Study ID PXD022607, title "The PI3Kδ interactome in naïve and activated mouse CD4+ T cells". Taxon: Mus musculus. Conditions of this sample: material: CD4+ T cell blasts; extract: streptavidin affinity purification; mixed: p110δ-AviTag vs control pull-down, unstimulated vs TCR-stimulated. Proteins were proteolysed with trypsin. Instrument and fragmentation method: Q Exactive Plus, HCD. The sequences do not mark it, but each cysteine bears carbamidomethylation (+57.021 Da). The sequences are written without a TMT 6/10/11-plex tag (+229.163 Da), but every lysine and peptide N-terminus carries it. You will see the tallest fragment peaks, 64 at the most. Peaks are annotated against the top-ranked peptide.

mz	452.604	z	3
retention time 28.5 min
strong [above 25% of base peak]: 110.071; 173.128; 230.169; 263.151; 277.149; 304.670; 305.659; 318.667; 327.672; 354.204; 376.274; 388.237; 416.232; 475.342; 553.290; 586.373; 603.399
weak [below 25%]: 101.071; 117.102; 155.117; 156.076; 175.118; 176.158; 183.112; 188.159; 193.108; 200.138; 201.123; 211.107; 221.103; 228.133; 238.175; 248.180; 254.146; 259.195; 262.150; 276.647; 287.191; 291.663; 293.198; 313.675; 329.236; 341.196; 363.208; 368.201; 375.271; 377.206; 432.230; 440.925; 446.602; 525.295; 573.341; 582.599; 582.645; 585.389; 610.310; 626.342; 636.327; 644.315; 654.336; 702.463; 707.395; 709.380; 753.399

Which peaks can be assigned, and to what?
376.274: y1
475.342: y2
238.175: y2(2+)
603.399: y3
702.463: y4
287.191: b1
416.232: b2
553.290: b3
277.149: b3(2+)
654.336: b4
327.672: b4(2+)
753.399: b5
377.206: b5(2+)
585.389: y3-H2O
586.373: y3-NH3
636.327: b4-H2O
318.667: b4-H2O(2+)
368.201: b5-H2O(2+)
432.230: b6-H2O(2+)
259.195: a1
388.237: a2
525.295: a3
626.342: a4
446.602: p-H2O(3+)
173.128: internal TV-CO
183.112: internal TV-H2O
200.138: internal VQ-CO
201.123: internal TV
228.133: internal VQ
101.071: Imm-Q
110.071: Imm-H
230.169: whole tag

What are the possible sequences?
GEHTVQVK
Probability: 99%
Alternative assignments: -

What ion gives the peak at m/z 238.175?
m/z 238.175: y2(2+), the last 2 residues (VK), charge 2+.

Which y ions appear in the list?
y1, y2, y3 and y4.

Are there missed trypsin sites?
It has none.